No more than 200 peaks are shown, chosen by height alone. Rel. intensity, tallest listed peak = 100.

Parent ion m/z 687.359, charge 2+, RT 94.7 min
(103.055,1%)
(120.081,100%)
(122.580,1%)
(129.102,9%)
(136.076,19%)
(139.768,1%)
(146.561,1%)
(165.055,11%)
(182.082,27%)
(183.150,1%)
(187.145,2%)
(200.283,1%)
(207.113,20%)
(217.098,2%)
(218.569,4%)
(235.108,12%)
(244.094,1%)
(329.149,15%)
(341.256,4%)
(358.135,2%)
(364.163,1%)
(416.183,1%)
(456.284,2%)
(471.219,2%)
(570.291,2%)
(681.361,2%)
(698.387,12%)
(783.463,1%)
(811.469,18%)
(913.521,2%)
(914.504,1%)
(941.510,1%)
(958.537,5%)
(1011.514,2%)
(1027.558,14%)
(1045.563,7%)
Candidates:
1) KLVDQNIFSFY [very high]
Modifications: none | Calculated monoisotopic mass: 1372.7027 Da | Explained intensity: 87% | Protein: Cathepsin D (CTSD, P07339) | Position in protein: 222-232 | Taxon: Homo sapiens | Stretches of unproven order: K1-V3, Q5-N6
Matched peaks: [(120.08, "imm(F)"), (136.08, "imm(Y)"), (182.08, "y1+"), (207.11, "FS-CO internal"), (217.10, "FS-H2O internal"), (235.11, "FS internal"), (244.09, "DQ internal"), (329.15, "y2+"), (341.26, "b3+"), (358.14, "DQN internal"), (416.18, "y3+"), (456.28, "b4+"), (471.22, "DQNI internal"), (681.36, "b6-NH3+"), (698.39, "b6+"), (811.47, "b7+"), (941.51, "b8-NH3+"), (958.54, "b8+"), (1027.56, "b9-H2O+"), (1045.56, "b9+")]

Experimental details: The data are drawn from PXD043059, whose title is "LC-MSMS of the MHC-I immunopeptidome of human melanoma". The sample material stems from Homo sapiens. Recorded for this sample: extract: MHC class I immunoprecipitated peptides. Data were acquired on peptides that had not been treated with a protease. The mass spectrometer used for acquisition was orbitrap.